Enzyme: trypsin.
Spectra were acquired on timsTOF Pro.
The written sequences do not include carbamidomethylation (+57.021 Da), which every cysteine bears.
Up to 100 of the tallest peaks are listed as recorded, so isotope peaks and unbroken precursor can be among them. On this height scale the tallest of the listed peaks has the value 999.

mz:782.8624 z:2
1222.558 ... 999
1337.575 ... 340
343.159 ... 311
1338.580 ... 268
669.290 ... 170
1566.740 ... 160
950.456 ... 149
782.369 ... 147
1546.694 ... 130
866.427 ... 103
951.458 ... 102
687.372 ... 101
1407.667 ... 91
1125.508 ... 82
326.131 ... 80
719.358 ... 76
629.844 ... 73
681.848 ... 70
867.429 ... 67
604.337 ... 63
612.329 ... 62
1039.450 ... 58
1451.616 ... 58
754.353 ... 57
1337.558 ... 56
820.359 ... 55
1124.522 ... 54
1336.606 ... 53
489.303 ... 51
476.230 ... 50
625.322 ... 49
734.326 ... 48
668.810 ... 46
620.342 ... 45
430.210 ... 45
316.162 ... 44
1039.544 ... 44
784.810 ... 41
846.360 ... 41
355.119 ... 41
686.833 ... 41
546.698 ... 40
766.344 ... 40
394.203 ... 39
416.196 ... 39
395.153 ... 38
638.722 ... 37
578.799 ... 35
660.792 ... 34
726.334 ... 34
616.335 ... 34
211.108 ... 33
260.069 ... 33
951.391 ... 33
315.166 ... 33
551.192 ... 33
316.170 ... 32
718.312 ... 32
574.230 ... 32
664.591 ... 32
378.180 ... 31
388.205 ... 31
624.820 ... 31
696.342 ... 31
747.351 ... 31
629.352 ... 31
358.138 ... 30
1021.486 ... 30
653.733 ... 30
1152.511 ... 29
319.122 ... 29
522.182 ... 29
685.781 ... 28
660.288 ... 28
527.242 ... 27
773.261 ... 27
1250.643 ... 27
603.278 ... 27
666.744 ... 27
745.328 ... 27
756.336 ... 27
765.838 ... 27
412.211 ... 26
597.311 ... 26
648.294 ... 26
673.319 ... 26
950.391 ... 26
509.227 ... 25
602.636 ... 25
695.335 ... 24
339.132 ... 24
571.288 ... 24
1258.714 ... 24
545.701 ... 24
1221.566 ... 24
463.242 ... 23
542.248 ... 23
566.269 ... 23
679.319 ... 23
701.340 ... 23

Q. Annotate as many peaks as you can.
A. 211.108 [b2-NH3], 315.166 [a3], 326.131 [b3-NH3], 343.159 [b3], 489.303 [y5], 509.227 [b5-H2O], 527.242 [b5], 603.278 [y12-NH3++], 604.337 [y6], 660.288 [y13-H2O++], 660.792 [y13-NH3++], 669.290 [y13++], 701.340 [y7-H2O], 719.358 [y7], 846.360 [b8], 866.427 [y8], 867.429 [y8 iso1], 1125.508 [y11], 1222.558 [y12], 1337.575 [y13], 1338.580 [y13 iso1], 1451.616 [y14]

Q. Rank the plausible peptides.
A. LNDPSGDFDN(+0.98)LGATK
Estimated probability: 0.99